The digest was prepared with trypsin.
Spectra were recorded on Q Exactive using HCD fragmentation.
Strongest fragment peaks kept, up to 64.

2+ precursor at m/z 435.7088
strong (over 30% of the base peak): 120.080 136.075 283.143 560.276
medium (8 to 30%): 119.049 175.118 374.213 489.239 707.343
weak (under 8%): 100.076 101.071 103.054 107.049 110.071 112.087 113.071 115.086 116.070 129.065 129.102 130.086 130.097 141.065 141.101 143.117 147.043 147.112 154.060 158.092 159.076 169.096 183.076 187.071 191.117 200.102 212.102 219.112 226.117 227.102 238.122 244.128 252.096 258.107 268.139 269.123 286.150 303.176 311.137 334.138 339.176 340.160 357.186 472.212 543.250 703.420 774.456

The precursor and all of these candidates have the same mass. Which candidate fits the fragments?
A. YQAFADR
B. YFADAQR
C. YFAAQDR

B
Count of matched b and y ions: 2 for A, 7 for B and 5 for C.

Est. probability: 99%
Ions assigned: 175.118 [y1], 303.176 [y2], 374.213 [y3], 489.239 [y4], 560.276 [y5], 707.343 [y6], 311.137 [b2], 158.092 [y1-17], 286.150 [y2-17], 357.186 [y3-17], 472.212 [y4-17], 543.250 [y5-17], 283.143 [a2], 159.076 [int(AD-28)], 187.071 [int(AD)], 191.117 [int(FA-28)], 200.102 [int(AQ)], 219.112 [int(FA)], 258.107 [int(ADA)], 334.138 [int(FAD)], 101.071 [imm Q], 112.087 [imm R-17], 120.080 [imm F], 136.075 [imm Y]